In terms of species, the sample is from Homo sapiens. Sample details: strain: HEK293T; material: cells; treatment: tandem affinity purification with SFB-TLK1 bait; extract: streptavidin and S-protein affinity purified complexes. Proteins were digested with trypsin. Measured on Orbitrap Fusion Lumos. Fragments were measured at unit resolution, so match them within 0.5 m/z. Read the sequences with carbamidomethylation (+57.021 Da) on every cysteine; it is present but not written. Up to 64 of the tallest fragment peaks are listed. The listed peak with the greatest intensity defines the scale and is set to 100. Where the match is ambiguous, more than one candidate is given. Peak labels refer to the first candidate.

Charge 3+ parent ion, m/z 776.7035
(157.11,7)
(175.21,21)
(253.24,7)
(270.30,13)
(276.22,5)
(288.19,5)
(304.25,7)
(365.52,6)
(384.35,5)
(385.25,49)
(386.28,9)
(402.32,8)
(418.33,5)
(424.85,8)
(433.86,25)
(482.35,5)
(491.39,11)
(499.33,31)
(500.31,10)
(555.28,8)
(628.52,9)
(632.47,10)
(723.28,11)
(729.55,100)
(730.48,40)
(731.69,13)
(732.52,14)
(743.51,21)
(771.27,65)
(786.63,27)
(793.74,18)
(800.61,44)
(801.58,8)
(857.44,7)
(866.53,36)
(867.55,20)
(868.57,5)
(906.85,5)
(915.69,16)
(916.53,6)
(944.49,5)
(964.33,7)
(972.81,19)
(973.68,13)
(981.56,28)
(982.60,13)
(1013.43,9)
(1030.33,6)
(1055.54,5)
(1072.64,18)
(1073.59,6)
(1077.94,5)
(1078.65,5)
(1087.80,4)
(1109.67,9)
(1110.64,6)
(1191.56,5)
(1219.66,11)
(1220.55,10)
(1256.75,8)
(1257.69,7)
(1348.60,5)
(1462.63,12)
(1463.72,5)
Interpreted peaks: y1 (175.21), y2 (304.25), y3 (418.33), y5 (632.47), y6 (729.55), y6^2 (365.52), y7 (866.53), y7^2 (433.86), y8 (981.56), y9 (1109.67), y9^2 (555.28), y10 (1256.75), y13^2 (793.74), y15^2 (915.69), y16^2 (972.81), y17^2 (1030.33), b2 (270.30), b3 (384.35), b4 (499.33), b5 (628.52), b6 (743.51), b7 (857.44), b8 (944.49), b9 (1072.64), b10 (1219.66), b12 (1462.63), b13^2 (800.61), b17^2 (1013.43), y1-H2O (157.11), b2-NH3 (253.24), b9-NH3 (1055.54), y8^2 or y12^3 (491.39), b4+i (500.31), y6+i (730.48), y7+i (867.55), y8+i (982.60), b9+i (1073.59), y9+i (1110.64), b10+i (1220.55), y10+i (1257.69), b12+i (1463.72)
Assignment: RINN(deam)EDNSQFKDHPTLNER (confidence 65%); RIN(deam)NEDNSQFKDHPTLNER (confidence 35%)
From protein: Serine/threonine-protein kinase tousled-like 1 (TLK1, Q9UKI8)
Protein positions: 437-455
Observed mass: 2327.089 Da